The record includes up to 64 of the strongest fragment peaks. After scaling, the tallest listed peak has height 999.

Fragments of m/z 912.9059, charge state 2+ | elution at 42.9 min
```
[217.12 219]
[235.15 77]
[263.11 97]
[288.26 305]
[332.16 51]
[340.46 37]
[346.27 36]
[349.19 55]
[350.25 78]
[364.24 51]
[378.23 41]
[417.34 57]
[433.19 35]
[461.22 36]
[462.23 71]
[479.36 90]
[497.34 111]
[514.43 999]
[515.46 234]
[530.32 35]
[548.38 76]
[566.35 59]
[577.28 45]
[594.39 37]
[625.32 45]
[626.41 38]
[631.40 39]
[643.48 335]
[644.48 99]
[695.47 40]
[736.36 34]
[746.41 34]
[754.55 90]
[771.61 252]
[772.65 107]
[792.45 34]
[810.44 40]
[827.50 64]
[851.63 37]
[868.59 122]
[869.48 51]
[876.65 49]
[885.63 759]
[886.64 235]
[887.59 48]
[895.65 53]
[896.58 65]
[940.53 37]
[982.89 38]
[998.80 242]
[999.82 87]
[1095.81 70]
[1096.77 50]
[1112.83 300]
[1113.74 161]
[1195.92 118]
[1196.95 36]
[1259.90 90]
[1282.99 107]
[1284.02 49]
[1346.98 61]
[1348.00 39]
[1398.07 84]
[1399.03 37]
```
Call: TDFDSM(+15.99)NLNQEPEIR
Match probability: 99%
Not ruled out: none found
PTMs: oxidation on M6
Chemical formula: C75H117N21O30S
Precursor error: -1.3 ppm
Bond coverage: 12 of 14
Residues the ladder does not order: T1-D2, I14-R15
Assignments: 288.26 y2, 417.34 y3, 514.43 y4, 643.48 y5, 771.61 y6, 885.63 y7, 998.80 y8, 1112.83 y9, 1259.90 y10, 1346.98 y11, 217.12 b2, 364.24 b3, 479.36 b4, 566.35 b5, 827.50 b7, 940.53 b8, 497.34 y4-NH3, 754.55 y6-NH3, 868.59 y7-NH3, 1095.81 y9-NH3, 346.27 b3-H2O, 461.22 b4-H2O, 548.38 b5-H2O, 695.47 b6-H2O, 810.44 b7-NH3, 515.46 y4 isotope, 644.48 y5 isotope, 772.65 y6 isotope, 869.48 y7-NH3 isotope, 886.64 y7 isotope, 999.82 y8 isotope, 1096.77 y9-NH3 isotope, 1113.74 y9 isotope, 1348.00 y11 isotope

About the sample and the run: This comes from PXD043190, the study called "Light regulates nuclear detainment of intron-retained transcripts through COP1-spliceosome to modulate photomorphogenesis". The sample under study is from Arabidopsis thaliana. Experimental condition: genotype: DCS4 overexpression (Flag tag); treatment: immunoprecipitation bait DCS4 (Flag tag). The protease used was trypsin. Instrument: Orbitrap Fusion (fragmentation by HCD). Fragment m/z values are accurate only to about 0.5.